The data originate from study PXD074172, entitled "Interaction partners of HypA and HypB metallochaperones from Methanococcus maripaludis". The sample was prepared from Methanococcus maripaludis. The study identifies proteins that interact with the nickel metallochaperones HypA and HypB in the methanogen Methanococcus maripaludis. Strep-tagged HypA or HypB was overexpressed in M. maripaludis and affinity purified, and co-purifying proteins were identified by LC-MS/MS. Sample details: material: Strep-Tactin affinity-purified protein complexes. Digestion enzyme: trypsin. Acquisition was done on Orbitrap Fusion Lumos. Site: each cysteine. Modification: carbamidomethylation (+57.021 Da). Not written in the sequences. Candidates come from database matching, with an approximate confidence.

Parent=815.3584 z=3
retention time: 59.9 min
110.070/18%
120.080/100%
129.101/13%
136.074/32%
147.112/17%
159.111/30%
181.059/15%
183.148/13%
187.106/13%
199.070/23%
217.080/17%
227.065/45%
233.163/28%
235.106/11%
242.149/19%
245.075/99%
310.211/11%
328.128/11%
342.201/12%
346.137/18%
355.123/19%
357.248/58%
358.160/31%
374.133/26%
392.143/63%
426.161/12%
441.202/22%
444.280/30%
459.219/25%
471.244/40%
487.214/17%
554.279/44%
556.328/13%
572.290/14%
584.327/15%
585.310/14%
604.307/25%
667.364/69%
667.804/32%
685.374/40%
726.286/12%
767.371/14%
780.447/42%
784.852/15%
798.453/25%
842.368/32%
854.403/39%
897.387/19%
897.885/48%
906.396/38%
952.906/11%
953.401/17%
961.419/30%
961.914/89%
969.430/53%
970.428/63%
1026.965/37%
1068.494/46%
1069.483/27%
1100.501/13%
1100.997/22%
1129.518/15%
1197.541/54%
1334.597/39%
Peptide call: EDFLQQDAYHEVDSYCSPLK
Assignment confidence: 0.50
Lower-ranked matches: EDFLQQDAYHEVDSYCSPIK (0.50)
Fragment ions, taking the likeliest candidate: 120.08 (Imm-F), 245.08 (b2), 961.91 (y16-NH3²⁺), 970.43 (y16²⁺), 392.14 (b3), 357.25 (y3), 1197.54 (y10), 969.43 (y8), 897.89 (y15-NH3²⁺), 1068.49 (y9), 227.07 (b2-H2O), 854.40 (y7), 1334.60 (y11), 906.40 (y15²⁺), 1026.97 (y17²⁺), 136.07 (Imm-Y), 667.80 (y11²⁺), 842.37 (y14²⁺), 961.42 (y16-H2O²⁺), 444.28 (y4), 374.13 (b3-H2O), 604.31 (y5), 1101.00 (y18²⁺+i), 897.39 (y15-H2O²⁺), 242.15 (internal-LQ), 110.07 (Imm-H), 217.08 (a2), 147.11 (y1), 487.21 (b4-H2O), 784.85 (y13²⁺), 767.37 (y6), 1100.50 (y18²⁺), 129.10 (y1-H2O), 235.11 (internal-AY)